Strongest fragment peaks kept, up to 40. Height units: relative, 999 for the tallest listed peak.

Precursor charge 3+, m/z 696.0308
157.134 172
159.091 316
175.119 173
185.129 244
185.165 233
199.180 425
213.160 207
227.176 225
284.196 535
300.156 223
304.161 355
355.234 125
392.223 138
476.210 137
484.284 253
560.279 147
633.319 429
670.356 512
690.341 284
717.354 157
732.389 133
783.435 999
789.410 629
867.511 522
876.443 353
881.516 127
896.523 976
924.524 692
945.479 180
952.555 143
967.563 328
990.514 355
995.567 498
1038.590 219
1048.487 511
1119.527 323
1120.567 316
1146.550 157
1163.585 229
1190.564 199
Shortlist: {"RPVTTDLLAAD(+57.02)SGVTLDER": "75%", "something else": "25%"}
Precursor neutral mass: 2085.071 Da
Fragment annotation: 157.134 is LA-CO internal, 175.119 is y_1+, 185.129 is LA internal, 199.180 is LL-CO internal, 227.176 is LL internal, 304.161 is y_2+, 392.223 is b_7++, 484.284 is b_9++, 633.319 is y_5+, 670.356 is b_6+, 732.389 is y_6+, 783.435 is b_7+, 789.410 is y_7+, 876.443 is y_8+, 896.523 is b_8+, 967.563 is b_9+, 1038.590 is b_10+, 1048.487 is y_9+, 1119.527 is y_10+, 1190.564 is y_11+

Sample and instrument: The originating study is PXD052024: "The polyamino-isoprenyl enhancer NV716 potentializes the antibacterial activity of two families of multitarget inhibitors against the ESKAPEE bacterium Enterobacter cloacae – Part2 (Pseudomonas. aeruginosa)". Sample species: Pseudomonas aeruginosa BWHPSA046. Conditions of this sample: strain: PAO1; material: total cell lysate; extract: streptavidin enrichment of desthiobiotin-clicked proteins. Protease: trypsin. Recorded on Q Exactive Plus. Fragments with a clear isotope pattern were recalculated as singly charged ions.